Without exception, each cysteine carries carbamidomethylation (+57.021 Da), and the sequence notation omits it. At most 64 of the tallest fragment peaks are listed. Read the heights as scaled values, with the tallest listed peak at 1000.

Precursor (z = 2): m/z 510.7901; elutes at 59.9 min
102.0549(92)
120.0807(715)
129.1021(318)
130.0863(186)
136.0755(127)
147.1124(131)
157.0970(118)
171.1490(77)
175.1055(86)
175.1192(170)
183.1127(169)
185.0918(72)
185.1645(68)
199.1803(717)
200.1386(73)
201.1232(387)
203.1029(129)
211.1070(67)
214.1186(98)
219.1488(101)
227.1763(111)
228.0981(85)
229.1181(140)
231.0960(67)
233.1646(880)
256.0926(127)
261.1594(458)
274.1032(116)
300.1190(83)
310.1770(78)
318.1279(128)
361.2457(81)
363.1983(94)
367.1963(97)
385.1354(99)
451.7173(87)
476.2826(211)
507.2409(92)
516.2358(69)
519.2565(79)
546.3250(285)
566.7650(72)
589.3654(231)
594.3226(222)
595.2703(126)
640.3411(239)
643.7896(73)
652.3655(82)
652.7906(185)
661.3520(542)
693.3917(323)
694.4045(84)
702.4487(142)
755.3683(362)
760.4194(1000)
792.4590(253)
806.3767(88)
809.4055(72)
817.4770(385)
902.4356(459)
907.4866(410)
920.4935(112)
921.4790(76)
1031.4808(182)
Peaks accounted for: [(120.0807, "imm F"), (129.1021, "y1-H2O"), (130.0863, "y1-NH3"), (147.1124, "y1"), (233.1646, "a2"), (261.1594, "b2"), (361.2457, "y3"), (546.3250, "y6"), (661.3520, "y7"), (760.4194, "y8"), (907.4866, "y9")]
Proposed sequence: IFVDGGATLK
ID confidence: high
Also possible: none
Modifications: none
Elemental formula: C47H77N11O14
Error: +0.5 ppm
Backbone bonds with an ion: 6 of 9
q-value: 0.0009
Residues whose order the peaks leave open: G5-A7, T8-L9

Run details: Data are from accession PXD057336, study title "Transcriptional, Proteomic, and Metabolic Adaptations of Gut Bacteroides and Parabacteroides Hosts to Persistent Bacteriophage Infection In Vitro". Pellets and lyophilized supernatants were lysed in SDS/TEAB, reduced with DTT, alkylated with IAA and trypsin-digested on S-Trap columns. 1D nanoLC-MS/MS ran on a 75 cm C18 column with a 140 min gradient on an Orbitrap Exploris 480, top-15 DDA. The sample was digested using trypsin. These are HCD spectra acquired on Orbitrap Exploris 480.